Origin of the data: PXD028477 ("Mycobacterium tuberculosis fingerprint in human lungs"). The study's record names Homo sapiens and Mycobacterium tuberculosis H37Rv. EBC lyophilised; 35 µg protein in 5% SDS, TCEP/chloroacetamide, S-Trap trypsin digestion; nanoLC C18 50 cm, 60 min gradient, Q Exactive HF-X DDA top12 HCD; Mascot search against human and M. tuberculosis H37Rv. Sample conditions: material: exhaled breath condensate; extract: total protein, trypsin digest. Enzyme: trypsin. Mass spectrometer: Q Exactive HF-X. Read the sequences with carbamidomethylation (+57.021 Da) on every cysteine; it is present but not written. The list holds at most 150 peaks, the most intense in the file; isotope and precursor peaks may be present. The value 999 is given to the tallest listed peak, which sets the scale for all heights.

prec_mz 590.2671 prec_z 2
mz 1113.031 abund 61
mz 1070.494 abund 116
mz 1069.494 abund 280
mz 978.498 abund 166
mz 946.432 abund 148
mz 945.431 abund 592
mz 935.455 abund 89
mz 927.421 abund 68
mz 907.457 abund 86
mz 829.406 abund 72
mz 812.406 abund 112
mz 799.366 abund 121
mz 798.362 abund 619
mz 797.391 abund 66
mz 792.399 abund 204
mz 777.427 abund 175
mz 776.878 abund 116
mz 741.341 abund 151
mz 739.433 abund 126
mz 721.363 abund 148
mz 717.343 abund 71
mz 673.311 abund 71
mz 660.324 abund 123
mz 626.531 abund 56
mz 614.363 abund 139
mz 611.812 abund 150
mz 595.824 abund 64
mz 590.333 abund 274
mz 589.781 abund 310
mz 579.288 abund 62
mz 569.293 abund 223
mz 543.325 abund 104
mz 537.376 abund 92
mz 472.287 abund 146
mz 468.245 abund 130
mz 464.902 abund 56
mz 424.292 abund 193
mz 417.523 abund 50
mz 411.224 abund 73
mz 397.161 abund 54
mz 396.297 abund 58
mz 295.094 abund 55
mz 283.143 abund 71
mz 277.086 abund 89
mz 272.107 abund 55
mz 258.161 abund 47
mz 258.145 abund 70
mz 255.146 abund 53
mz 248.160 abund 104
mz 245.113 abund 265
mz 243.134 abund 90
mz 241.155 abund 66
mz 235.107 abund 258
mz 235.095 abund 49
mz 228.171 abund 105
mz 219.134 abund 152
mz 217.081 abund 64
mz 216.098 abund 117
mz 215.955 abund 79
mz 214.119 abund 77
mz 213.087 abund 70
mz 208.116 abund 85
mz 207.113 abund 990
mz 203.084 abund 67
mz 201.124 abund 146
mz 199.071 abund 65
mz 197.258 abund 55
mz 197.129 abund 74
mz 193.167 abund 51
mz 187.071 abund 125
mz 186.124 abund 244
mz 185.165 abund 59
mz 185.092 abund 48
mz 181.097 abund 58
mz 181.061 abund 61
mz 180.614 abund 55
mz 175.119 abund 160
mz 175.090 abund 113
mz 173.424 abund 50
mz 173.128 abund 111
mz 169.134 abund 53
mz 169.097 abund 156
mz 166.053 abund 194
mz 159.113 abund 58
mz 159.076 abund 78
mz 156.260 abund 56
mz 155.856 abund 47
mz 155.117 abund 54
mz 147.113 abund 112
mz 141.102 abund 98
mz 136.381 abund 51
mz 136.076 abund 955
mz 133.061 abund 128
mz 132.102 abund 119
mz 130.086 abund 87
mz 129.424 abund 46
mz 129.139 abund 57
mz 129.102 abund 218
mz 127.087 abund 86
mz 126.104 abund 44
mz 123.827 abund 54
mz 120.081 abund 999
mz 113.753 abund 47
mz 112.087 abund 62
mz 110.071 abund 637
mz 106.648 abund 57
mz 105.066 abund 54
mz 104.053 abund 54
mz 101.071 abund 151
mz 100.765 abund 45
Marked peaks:
| m/z | ion |
|---|---|
| 120.08 | immonium F |
| 207.11 | a_2 |
| 136.08 | immonium Y |
| 798.36 | y_8 |
| 945.43 | y_9 |
| 235.11 | b_2 |
| 569.29 | y_5 |
| 129.10 | y_1-H2O |
| 741.34 | y_7 |
| 946.43 | y_9+i |
| 468.25 | y_4 |
| 799.37 | y_8+i |
| 147.11 | y_1 |
| 248.16 | y_2 |
| 130.09 | y_1-NH3 |
| 208.12 | a_2+i |
| 411.22 | y_3 |
| 927.42 | y_9-H2O |
Hits: {"AYFGGDTGYTK": 0.99}
Modified residues: none
Calculated monoisotopic mass: 1178.5244 Da
Precursor error: -4.0 ppm
Matched intensity: 38%
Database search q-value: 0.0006
Protein match: Uncharacterized protein Rv0906 (Rv0906, P9WKP3)
Protein positions: 255-265
Precursor neutral mass: 1178.520 Da
Order not fixed by the main ion series: A1-Y2, G5-D6